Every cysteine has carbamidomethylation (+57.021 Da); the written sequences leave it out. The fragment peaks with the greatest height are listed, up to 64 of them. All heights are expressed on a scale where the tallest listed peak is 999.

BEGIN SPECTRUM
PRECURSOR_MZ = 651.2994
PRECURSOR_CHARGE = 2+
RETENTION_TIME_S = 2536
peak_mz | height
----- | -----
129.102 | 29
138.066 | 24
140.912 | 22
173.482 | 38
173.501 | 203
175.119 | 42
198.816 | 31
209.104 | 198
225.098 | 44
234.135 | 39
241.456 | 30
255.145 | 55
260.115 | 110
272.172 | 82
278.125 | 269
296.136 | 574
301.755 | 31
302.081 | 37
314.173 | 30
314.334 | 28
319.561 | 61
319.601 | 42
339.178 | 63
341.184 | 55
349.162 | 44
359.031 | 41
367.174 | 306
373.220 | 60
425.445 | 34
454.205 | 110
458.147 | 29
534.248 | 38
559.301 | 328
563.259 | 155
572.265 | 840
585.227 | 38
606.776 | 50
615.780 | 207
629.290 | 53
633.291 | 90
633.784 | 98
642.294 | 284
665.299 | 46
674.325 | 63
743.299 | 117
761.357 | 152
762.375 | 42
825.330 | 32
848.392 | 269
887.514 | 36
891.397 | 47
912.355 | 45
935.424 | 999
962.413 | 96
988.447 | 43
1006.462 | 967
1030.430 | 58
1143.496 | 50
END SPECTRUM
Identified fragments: y1 175.119, int(HA) 209.104, int(SH) 225.098, y2-NH3 255.145, y2 272.172, b3-H2O 278.125, b3 296.136, a4 339.178, b4-H2O 349.162, b4 367.174, y3 373.220, b5 454.205, y4 559.301, y10-H2O^2 563.259, y10^2 572.265, y11-H2O^2 606.776, y11^2 615.780, parent-H2O^2 642.294, y5 674.325, b8 743.299, y6 761.357, y7 848.392, y8 935.424, y9-H2O 988.447, y9 1006.462, b10 1030.430
ID: ASHASSSDWTPR - 99%
Modifications: none | Backbone bonds with an ion: 11 of 11 | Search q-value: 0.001 | From protein: NAD-dependent protein deacetylase sirtuin-1 (SIRT1, Q96EB6) | Position in protein: 168-179 | Species: Homo sapiens | Neutral mass: 1300.584 Da | Residues whose order the peaks leave open: none

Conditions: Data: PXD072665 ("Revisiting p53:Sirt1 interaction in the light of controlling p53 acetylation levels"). The sample material stems from Homo sapiens. Sample conditions: material: recombinant acetylated p53 with Sirt1; genotype: p53 wild type (tetrameric), acetylated by p300; treatment: Sirt1 deacetylation with NAD+; time: 0 min after Sirt1 addition; extract: ArgC digest. Precursors were fragmented using HCD.